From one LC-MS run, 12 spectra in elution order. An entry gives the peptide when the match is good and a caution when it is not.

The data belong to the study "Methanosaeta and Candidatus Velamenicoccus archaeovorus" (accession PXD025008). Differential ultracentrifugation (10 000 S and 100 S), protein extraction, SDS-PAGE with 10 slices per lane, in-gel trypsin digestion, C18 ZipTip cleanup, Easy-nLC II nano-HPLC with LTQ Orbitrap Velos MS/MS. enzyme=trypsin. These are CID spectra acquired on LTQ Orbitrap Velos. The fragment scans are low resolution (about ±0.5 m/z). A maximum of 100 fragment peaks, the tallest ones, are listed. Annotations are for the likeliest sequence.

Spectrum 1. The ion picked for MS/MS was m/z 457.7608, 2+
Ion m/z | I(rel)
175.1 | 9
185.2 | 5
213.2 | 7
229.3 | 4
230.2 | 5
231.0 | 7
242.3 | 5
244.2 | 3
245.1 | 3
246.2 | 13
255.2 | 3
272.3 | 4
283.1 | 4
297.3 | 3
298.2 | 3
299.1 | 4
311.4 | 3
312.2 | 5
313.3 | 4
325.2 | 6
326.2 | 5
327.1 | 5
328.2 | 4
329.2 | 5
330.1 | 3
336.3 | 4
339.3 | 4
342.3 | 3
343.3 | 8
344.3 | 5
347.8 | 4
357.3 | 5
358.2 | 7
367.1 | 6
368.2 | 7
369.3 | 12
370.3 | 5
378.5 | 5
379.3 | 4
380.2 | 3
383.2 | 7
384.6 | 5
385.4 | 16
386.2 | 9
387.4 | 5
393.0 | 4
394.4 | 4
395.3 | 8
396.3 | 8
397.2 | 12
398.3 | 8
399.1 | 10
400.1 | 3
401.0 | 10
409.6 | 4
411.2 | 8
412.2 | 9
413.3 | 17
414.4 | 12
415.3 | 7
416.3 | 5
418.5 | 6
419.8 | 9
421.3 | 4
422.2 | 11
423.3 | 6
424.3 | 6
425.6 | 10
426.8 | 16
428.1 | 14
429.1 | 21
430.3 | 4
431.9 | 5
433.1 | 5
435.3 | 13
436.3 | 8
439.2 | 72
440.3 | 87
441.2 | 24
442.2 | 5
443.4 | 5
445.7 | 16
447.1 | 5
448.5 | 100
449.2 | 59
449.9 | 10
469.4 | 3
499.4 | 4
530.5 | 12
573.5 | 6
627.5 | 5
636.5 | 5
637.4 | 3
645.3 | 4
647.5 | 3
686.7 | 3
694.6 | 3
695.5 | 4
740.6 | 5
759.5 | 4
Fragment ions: no assignments
Assignment: unassigned

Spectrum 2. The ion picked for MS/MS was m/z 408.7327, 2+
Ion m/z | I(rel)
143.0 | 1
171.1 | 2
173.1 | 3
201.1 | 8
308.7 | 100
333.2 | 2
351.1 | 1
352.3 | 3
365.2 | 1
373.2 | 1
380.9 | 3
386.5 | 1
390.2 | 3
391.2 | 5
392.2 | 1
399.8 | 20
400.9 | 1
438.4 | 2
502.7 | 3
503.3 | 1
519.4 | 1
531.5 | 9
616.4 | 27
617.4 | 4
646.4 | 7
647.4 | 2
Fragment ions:
  616.4 y6
  308.7 y6++
  352.3 y7++ +S
  201.1 b2 +IS
  173.1 a2
  399.8 parent-H2O++
  617.4 y6 M+1
Assignment: ISPSVTGR, more likely than not

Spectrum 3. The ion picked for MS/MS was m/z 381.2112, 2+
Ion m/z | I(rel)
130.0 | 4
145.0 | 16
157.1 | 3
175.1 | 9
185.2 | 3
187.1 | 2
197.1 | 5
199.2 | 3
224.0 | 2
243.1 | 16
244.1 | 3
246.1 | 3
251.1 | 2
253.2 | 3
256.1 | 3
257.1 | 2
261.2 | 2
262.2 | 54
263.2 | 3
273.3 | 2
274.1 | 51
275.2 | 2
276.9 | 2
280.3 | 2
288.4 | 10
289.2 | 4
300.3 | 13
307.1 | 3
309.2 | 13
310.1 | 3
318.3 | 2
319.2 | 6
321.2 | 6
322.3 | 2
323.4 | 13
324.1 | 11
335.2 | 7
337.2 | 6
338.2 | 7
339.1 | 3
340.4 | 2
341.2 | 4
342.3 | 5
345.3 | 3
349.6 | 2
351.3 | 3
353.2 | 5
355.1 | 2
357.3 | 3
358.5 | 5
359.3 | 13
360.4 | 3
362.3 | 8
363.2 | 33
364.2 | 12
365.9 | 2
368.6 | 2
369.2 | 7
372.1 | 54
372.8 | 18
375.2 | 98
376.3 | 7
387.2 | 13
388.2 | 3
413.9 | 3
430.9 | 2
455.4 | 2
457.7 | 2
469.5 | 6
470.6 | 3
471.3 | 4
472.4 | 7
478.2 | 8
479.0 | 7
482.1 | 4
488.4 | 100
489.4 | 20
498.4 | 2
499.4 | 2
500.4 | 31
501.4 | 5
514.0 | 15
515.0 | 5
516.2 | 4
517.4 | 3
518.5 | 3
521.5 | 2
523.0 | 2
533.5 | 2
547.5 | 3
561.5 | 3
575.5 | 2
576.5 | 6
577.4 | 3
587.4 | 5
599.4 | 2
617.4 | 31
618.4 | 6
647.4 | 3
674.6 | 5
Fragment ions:
  175.1 y1 +R
  262.2 y2 +S
  375.2 y3 +I
  488.4 y4 +L
  617.4 y5 +E
  309.2 y5++
  145.0 b2 +SG
  274.1 b3 +E
  387.2 b4 +L
  500.4 b5 +I
  587.4 b6 +S
  300.3 y5-H2O++
  256.1 b3-H2O
  369.2 b4-H2O
  246.1 a3
  372.1 parent-H2O++
  376.3 y3 M+1
  388.2 b4 M+1
  489.4 y4 M+1
  501.4 b5 M+1
  618.4 y5 M+1
Assignment: SGELISR, highly likely
Chemical formula: C31H56N10O12

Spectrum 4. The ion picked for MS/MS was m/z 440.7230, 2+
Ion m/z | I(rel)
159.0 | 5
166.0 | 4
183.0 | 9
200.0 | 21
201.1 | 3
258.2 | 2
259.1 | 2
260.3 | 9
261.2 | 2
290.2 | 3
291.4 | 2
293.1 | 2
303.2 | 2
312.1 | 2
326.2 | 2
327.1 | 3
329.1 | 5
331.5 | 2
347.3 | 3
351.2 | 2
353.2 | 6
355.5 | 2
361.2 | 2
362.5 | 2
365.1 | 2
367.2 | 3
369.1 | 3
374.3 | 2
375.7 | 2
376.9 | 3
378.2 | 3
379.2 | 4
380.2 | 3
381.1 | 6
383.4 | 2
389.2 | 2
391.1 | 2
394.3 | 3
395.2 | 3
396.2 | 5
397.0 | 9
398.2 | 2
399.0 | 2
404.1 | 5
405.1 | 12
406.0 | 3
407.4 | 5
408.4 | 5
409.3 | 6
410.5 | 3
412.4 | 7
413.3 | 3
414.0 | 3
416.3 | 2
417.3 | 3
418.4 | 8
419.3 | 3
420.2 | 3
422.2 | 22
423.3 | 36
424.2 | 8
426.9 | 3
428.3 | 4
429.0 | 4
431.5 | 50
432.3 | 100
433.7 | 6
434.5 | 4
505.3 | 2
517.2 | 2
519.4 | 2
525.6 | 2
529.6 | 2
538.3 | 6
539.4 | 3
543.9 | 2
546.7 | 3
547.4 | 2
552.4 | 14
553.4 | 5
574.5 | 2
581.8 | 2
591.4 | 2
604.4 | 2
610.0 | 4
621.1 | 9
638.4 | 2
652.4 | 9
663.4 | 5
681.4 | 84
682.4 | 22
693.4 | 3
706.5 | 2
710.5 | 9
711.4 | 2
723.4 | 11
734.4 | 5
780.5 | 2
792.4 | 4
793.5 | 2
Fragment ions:
  260.3 y2 +IK
  552.4 y4 +YE
  681.4 y5 +E
  405.1 y6++ +Q
  200.0 b2 +AQ
  329.1 b3 +E
  621.1 b5 +YE
  734.4 b6 +I
  663.4 y5-H2O
  183.0 b2-NH3
  431.5 parent-H2O++
  553.4 y4 M+1
  682.4 y5 M+1
Assignment: AQEYEIK, highly likely
Chemical formula: C39H61N9O14

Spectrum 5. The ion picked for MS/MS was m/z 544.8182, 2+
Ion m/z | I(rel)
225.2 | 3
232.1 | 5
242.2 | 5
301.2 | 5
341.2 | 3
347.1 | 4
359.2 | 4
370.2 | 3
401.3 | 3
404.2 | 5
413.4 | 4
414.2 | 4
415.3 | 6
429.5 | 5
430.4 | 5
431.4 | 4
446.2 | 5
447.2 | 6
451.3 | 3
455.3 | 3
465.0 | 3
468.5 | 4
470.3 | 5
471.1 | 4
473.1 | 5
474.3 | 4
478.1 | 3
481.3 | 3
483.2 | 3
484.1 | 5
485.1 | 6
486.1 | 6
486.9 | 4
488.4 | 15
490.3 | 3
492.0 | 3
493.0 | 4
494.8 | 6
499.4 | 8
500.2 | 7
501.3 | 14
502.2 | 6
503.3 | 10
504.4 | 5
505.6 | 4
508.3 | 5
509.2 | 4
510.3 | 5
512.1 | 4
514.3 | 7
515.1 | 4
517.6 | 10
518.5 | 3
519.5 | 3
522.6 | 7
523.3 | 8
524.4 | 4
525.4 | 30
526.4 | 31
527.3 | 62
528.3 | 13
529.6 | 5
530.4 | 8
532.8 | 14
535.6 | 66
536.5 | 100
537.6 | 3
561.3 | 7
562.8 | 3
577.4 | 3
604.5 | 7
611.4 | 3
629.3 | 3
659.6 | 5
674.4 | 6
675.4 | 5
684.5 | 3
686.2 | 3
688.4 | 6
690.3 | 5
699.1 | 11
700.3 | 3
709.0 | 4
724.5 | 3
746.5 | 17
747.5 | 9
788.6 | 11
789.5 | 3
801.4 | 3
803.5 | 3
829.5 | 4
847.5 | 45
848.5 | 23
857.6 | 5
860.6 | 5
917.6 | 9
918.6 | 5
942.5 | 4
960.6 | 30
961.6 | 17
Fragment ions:
  401.3 y3 +LIR
  530.4 y4 +E
  746.5 y6 +SE
  847.5 y7 +T
  960.6 y8 +L
  242.2 b2 +KL
  430.4 b4 +TS
  688.4 b6 +EE
  801.4 b7 +L
  829.5 y7-H2O
  225.2 b2-NH3
  535.6 parent-H2O++
  747.5 y6 M+1
  848.5 y7 M+1
  961.6 y8 M+1
Assignment: KLTSEELIR, highly likely
Chemical formula: C47H85N13O16

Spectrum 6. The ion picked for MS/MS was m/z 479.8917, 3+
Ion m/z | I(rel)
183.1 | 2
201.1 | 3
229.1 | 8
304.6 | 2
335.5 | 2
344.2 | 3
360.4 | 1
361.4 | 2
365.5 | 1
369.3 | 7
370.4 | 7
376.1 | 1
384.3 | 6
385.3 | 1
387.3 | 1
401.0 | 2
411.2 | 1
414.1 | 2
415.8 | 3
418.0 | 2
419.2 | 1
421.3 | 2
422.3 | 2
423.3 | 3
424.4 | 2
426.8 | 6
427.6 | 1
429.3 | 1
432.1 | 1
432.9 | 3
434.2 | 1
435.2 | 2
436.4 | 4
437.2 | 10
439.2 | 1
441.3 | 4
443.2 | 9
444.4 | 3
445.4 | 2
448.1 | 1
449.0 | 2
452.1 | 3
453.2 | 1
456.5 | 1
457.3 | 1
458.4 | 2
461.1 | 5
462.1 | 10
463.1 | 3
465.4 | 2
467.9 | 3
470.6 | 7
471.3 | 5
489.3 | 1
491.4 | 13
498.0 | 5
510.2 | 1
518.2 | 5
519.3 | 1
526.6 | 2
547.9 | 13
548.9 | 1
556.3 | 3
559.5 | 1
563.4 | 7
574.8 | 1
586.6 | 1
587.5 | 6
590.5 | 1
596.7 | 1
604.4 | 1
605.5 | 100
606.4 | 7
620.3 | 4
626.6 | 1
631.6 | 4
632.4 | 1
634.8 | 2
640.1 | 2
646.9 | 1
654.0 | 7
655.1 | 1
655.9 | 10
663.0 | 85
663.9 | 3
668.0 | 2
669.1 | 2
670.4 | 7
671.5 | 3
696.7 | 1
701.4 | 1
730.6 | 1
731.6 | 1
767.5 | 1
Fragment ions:
  369.3 y6++
  426.8 y7++ +D
  491.4 y8++ +E
  547.9 y9++ +L
  605.5 y10++ +D
  663.0 y11++ +D
  229.1 b2 +ID
  344.2 b3 +D
  201.1 a2
Assignment: IDDLEDEGYGRR, almost certain
Chemical formula: C59H92N18O24

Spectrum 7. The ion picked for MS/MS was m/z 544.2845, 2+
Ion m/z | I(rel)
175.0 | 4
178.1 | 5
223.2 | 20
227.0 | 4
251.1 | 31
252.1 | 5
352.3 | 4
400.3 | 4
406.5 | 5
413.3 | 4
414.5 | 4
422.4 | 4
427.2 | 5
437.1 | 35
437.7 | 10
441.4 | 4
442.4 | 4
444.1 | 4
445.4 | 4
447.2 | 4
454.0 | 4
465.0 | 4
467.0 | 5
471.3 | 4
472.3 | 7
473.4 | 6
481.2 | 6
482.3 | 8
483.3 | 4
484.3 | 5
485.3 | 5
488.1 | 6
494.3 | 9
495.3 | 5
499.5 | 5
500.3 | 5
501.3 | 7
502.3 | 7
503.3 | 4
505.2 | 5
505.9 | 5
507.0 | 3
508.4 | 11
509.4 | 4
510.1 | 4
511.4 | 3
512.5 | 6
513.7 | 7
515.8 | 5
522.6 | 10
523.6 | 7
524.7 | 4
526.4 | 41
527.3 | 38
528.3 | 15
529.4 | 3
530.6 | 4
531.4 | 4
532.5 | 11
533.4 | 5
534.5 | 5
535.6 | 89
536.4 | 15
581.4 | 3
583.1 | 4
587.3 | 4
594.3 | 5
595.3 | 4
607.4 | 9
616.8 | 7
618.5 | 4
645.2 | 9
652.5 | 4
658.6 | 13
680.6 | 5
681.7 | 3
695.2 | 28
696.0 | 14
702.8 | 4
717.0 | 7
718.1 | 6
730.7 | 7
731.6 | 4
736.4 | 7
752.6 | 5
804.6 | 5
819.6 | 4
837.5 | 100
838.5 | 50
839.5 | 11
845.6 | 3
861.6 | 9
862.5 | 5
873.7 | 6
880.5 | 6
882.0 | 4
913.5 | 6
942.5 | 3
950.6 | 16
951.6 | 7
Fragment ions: no assignments
Assignment: unassigned

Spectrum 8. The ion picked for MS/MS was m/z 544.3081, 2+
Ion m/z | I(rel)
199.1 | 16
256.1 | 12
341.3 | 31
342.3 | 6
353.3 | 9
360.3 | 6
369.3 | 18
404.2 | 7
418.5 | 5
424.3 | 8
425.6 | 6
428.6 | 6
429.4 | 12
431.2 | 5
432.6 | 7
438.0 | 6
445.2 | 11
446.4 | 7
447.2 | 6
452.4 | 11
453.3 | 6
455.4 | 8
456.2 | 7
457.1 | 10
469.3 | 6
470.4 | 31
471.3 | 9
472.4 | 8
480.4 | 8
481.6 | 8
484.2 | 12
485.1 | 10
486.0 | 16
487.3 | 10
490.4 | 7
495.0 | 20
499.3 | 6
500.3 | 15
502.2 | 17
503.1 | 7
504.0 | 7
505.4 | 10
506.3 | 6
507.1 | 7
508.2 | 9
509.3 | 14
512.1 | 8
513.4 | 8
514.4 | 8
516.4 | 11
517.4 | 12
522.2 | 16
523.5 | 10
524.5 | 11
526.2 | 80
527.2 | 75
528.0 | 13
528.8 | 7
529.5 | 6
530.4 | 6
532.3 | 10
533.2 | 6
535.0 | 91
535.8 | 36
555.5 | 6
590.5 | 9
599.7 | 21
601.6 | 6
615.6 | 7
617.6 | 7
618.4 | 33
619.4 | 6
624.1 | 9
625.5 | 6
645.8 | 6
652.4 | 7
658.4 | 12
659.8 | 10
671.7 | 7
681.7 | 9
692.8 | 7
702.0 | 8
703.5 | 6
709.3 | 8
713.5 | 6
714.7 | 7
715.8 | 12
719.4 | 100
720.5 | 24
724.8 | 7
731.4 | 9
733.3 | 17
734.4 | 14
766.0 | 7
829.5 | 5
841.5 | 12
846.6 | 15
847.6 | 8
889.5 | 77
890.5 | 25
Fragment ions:
  618.4 y6
  719.4 y7 +T
  889.5 y9 +GI
  495.0 y10++ +V
  199.1 b2 +VV
  256.1 b3 +G
  369.3 b4 +I
  470.4 b5 +T
  713.5 b8 +GDA
  452.4 b5-H2O
  509.3 b6-H2O
  341.3 a4
  499.3 a6
  535.0 parent-H2O++
  471.3 b5 M+1
  619.4 y6 M+1
  720.5 y7 M+1
  890.5 y9 M+1
Assignment: VVGITGDALSR, highly likely
Chemical formula: C46H82N14O16

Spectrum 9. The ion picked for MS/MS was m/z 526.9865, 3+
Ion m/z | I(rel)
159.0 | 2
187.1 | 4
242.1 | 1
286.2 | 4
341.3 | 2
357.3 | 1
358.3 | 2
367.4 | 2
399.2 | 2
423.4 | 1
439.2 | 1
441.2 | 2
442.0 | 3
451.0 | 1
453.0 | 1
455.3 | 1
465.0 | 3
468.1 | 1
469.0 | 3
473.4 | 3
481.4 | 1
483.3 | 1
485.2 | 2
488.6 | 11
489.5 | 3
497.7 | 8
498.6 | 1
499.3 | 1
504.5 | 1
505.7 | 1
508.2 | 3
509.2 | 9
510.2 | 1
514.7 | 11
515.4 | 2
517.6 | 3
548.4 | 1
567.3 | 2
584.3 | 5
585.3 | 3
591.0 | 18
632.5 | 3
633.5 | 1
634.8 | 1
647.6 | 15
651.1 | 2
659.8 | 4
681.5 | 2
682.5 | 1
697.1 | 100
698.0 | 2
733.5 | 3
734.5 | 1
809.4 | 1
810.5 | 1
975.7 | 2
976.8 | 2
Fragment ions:
  584.3 y5
  591.0 y11++
  647.6 y12++ +L
  697.1 y13++ +V
  187.1 b2 +SV
  286.2 b3 +V
  159.0 a2
Assignment: SVVLPGEALEVKPIK, highly likely
Chemical formula: C73H127N17O21

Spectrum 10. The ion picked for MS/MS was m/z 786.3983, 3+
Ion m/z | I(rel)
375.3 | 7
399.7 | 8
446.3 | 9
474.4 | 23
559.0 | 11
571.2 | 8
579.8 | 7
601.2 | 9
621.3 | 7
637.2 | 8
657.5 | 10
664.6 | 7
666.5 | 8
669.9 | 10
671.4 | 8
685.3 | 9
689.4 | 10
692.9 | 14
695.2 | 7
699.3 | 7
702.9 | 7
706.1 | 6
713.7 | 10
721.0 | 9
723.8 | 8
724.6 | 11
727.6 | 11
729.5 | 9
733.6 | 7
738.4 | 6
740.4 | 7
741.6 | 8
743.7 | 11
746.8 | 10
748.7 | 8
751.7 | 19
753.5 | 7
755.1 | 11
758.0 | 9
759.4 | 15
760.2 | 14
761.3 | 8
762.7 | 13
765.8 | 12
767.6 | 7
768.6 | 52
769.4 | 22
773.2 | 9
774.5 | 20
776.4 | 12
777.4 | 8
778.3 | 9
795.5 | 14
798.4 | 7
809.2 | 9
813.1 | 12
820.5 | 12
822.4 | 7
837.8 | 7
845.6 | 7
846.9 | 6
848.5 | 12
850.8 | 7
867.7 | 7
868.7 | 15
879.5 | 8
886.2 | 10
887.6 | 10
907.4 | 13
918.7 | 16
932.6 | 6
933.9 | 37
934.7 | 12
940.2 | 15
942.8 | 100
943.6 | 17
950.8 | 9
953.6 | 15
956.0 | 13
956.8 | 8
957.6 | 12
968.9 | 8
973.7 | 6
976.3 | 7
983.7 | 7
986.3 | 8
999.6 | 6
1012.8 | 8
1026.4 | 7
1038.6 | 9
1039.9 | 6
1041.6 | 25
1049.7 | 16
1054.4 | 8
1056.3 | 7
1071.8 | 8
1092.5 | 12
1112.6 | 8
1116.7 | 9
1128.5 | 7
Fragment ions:
  795.5 y6
  953.6 y8 +SA
  1116.7 y9 +Y
  942.8 y17++
  375.3 b3 +FLN
  474.4 b4 +V
  1071.8 b10
  1128.5 b11 +G
  746.8 b14++ +IYS
  1041.6 b19++
  848.5 y7-H2O
  740.4 b7-NH3
  933.9 y17-H2O++ or y17-NH3++
Assignment: FLNVPGENLSGIYSANEYLTR, more likely than not

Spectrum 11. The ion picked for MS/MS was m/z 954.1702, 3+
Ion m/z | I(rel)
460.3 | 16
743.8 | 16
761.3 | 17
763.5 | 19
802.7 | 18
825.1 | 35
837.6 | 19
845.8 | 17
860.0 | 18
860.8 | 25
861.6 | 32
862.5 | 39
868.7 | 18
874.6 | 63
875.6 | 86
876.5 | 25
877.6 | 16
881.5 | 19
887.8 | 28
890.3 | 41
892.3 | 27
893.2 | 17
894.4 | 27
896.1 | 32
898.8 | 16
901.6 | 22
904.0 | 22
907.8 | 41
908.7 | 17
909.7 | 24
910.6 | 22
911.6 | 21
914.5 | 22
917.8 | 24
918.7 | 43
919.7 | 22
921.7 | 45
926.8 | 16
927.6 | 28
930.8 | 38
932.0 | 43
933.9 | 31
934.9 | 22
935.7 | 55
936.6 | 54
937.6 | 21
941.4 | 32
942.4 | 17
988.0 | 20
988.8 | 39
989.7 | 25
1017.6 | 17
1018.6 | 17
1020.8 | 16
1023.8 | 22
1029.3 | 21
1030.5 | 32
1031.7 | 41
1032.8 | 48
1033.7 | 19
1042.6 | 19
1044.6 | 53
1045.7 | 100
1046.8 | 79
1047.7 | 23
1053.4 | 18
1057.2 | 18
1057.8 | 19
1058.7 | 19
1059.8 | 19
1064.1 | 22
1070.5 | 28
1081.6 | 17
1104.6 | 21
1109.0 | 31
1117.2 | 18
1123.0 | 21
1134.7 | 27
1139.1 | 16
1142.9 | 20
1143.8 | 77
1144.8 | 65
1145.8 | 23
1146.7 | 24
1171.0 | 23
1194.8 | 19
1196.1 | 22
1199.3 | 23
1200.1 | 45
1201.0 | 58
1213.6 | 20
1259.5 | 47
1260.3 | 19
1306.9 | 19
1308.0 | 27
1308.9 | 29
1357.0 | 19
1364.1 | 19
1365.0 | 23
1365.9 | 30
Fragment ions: no assignments
Assignment: none found

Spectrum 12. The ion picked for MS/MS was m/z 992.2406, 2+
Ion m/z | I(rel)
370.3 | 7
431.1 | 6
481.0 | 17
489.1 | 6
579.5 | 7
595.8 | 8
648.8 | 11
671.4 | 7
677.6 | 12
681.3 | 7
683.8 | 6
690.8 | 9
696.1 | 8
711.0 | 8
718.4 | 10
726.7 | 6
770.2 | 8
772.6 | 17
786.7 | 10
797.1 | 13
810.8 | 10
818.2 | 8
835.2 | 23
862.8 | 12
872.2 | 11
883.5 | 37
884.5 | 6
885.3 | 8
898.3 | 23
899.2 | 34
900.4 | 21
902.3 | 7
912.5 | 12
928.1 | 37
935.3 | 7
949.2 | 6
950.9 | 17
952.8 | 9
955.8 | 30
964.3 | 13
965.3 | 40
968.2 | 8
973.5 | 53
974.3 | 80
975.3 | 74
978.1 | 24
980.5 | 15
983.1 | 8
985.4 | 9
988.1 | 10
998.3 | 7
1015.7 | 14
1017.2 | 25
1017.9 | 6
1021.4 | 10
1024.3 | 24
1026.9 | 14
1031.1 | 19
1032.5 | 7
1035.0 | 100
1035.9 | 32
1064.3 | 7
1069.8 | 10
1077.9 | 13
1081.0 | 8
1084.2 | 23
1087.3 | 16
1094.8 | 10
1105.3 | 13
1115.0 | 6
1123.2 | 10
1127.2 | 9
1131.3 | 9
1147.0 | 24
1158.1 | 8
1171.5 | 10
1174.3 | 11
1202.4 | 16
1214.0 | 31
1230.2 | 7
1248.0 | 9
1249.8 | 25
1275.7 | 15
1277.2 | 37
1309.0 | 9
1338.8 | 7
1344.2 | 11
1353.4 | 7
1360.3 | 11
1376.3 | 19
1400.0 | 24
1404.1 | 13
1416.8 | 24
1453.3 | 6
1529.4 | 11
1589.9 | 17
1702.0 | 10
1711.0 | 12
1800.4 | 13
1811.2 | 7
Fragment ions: no assignments
Assignment: not identified